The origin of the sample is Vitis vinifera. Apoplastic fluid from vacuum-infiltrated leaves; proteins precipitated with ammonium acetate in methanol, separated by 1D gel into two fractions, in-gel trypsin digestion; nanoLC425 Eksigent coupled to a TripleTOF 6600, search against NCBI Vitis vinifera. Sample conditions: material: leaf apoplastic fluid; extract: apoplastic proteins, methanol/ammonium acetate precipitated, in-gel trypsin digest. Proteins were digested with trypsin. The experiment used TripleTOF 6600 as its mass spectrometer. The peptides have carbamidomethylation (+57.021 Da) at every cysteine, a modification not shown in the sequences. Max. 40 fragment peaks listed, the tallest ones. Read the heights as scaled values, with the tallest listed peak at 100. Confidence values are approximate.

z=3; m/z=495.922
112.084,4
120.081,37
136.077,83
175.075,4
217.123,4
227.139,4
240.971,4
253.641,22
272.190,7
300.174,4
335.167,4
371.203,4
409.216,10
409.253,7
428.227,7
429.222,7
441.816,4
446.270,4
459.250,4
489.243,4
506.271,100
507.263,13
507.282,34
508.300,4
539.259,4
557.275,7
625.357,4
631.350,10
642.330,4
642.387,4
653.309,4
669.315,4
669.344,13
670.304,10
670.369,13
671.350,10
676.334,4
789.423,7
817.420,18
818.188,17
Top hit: WIELGAFYPFSR
Probability: 99%
Mods: none | Molecular formula: C74H100N16O17 | Cleavages seen: 6 of 11 | Precursor neutral mass: 1484.744 Da
Interpreted peaks: 120.08 -> imm. F, 136.08 -> imm. Y, 253.64 -> y(4)²⁺, 300.17 -> b(2), 335.17 -> y(5)²⁺, 409.22 -> y(3), 429.22 -> b(3), 489.24 -> y(4)-NH3, 506.27 -> y(4), 507.28 -> y(4)+i, 669.34 -> y(5), 670.37 -> b(6), 789.42 -> a(7), 817.42 -> b(7)